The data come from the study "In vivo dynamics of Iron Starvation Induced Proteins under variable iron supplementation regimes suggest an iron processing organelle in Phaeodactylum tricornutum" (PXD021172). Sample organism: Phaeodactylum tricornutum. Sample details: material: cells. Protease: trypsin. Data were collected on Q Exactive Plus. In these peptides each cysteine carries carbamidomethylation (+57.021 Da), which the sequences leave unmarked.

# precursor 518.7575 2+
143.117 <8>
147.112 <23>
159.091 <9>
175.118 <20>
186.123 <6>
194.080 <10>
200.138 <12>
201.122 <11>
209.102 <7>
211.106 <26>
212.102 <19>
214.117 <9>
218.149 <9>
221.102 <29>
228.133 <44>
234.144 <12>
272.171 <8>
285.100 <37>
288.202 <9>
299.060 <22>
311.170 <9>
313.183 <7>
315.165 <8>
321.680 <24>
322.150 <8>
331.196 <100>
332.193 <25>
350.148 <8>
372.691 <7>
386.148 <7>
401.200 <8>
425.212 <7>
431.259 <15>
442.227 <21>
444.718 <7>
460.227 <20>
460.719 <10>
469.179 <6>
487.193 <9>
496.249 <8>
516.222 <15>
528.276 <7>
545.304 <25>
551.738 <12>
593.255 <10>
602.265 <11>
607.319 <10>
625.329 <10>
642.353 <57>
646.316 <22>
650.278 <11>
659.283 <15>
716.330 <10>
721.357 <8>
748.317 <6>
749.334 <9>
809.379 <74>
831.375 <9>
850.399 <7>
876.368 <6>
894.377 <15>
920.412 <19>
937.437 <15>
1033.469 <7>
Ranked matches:
  VQYWEPSK: 99%
Formula: C49H69N11O14
Theoretical neutral mass: 1035.5025 Da
Matched intensity: 37%
Backbone bonds with an ion: 6 of 7
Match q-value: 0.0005
Protein's organism: Phaeodactylum tricornutum
Observed mass: 1035.500 Da
Ion assignments:
143.117 <8> ?
147.112 <23> y1
159.091 <9> immonium W
175.118 <20> ?
186.123 <6> ?
194.080 <10> ?
200.138 <12> a2
201.122 <11> ?
209.102 <7> ?
211.106 <26> b2-NH3
212.102 <19> ?
214.117 <9> ?
218.149 <9> ?
221.102 <29> ?
228.133 <44> b2
234.144 <12> y2
272.171 <8> ?
285.100 <37> ?
288.202 <9> ?
299.060 <22> ?
311.170 <9> ?
313.183 <7> y3-H2O
315.165 <8> ?
321.680 <24> ?
322.150 <8> ?
331.196 <100> y3
332.193 <25> ?
350.148 <8> ?
372.691 <7> ?
386.148 <7> ?
401.200 <8> ?
425.212 <7> ?
431.259 <15> ?
442.227 <21> y4-H2O
444.718 <7> ?
460.227 <20> ?
460.719 <10> ?
469.179 <6> ?
487.193 <9> ?
496.249 <8> ?
516.222 <15> ?
528.276 <7> ?
545.304 <25> ?
551.738 <12> ?
593.255 <10> ?
602.265 <11> ?
607.319 <10> ?
625.329 <10> ?
642.353 <57> ?
646.316 <22> y5
650.278 <11> ?
659.283 <15> ?
716.330 <10> ?
721.357 <8> ?
748.317 <6> ?
749.334 <9> ?
809.379 <74> y6
831.375 <9> ?
850.399 <7> ?
876.368 <6> ?
894.377 <15> ?
920.412 <19> y7-NH3
937.437 <15> y7
1033.469 <7> ?